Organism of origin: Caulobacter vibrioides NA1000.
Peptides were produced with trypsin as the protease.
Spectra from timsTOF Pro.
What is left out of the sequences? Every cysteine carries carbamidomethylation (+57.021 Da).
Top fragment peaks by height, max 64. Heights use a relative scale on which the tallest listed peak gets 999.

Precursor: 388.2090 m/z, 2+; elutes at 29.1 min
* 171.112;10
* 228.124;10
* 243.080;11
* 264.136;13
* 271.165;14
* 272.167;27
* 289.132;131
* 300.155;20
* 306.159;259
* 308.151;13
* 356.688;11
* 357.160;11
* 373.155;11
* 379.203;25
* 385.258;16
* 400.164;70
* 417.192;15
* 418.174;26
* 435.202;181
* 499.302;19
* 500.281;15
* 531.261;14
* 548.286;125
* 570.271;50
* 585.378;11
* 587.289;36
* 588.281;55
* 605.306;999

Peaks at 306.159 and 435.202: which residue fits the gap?
The spacing comes out at 129.043. That corresponds to glutamate (E), residue mass 129.043.

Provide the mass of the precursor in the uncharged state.
The calculation (m/z − 1.00728) × 2 returns 774.403 Da.

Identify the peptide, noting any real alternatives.
- GLGIEMR [firm, 99%]

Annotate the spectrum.
171.112 (b2) | 289.132 (y2-NH3) | 300.155 (internal GIE) | 306.159 (y2) | 379.203 (p-H2O^2) | 417.192 (y3-H2O) | 418.174 (y3-NH3) | 435.202 (y3) | 531.261 (y4-NH3) | 548.286 (y4) | 588.281 (y5-NH3) | 605.306 (y5)

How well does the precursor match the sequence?
The expected m/z is 388.2102, making the error -3.0 ppm.

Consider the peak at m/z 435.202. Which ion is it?
The peak at m/z 435.202 is y3: the last 3 residues (EMR), charge 1+.